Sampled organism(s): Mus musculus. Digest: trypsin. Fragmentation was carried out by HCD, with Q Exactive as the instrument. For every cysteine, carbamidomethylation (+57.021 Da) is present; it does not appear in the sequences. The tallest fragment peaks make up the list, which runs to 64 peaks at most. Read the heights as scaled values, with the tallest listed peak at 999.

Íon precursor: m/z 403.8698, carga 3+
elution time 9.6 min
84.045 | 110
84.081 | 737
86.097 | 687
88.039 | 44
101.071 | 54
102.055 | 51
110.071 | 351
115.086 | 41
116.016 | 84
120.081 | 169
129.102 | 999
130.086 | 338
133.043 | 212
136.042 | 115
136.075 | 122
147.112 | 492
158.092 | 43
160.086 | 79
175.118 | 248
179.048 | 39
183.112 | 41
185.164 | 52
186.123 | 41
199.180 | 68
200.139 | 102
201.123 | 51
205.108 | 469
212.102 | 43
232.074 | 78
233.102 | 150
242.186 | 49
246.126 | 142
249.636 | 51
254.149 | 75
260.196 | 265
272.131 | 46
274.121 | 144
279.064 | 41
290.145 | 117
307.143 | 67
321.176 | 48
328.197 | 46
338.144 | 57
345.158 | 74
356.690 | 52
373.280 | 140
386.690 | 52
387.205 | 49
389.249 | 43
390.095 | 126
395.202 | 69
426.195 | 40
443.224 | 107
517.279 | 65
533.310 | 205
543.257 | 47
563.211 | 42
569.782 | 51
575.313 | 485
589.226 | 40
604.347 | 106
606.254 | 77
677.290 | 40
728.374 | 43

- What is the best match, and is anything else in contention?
  AKQDM(+31.99)ACLLK
P(correct): 0.90

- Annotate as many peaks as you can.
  {"Q-NH3 immonium": 84.05, "K-NH3 immonium": 84.08, "L/I immonium": 86.10, "D immonium": 88.04, "Q immonium": 101.07, "y1-H2O": 129.10, "y1-NH3": 130.09, "C(cam) immonium": 133.04, "y1": 147.11, "b2-NH3": 183.11, "b2": 200.14, "y2-H2O": 242.19, "y2": 260.20, "b3": 328.20, "internal ACL": 345.16, "y3": 373.28, "internal CLL": 387.21, "b4-NH3": 426.20, "b4": 443.22, "y4": 533.31, "y9++": 569.78, "b5-NH3": 589.23, "y5": 604.35, "b5": 606.25, "b6": 677.29}

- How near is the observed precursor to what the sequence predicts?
  Calculated m/z: 403.8704; error: -1.5 ppm.

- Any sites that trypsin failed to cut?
  1 left uncut: after K2.